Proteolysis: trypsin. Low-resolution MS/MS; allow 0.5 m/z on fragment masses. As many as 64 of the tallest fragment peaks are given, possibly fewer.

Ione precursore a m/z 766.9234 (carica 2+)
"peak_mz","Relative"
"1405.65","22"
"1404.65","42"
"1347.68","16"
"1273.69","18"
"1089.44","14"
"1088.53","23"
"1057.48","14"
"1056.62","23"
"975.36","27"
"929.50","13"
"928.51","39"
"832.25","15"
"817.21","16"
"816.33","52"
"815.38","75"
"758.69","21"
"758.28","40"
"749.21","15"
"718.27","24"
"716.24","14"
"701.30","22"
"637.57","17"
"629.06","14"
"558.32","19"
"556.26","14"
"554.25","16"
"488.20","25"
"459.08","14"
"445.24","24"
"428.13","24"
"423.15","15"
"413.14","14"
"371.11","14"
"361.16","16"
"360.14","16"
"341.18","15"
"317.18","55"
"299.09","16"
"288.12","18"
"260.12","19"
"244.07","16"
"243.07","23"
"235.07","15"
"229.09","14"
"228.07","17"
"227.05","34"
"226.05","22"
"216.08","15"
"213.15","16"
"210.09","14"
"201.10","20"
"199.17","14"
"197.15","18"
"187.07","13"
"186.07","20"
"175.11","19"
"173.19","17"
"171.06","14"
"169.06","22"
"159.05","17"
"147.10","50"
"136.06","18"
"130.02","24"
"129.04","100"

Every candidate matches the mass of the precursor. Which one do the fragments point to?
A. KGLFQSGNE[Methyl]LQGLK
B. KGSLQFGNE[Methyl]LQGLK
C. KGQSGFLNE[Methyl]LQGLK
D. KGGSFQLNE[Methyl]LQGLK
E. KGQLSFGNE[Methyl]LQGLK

Choose D, KGGSFQLNE[Methyl]LQGLK. Number of matched b and y ions: 19 for A, 18 for B, 19 for C, 21 for D and 19 for E.

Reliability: fairly high
Fragment annotation: 129.04 y1-18, 147.10 y1, 169.06 b2-17, 186.07 b2, 226.05 b3-17, 243.07 b3, 260.12 y2, 299.09 y3-18, 317.18 y3, 445.24 y4, 488.20 b9(2+), 558.32 y5, 701.30 y6 or b7-17, 718.27 b7, 758.28 parent-18(2+), 815.38 y7, 832.25 b8, 928.51 y8, 929.50 y8 13C, 975.36 b9, 1056.62 y9, 1057.48 y9 13C, 1088.53 b10, 1089.44 b10 13C, 1273.69 b12, 1347.68 y12, 1404.65 y13, 1405.65 y13 13C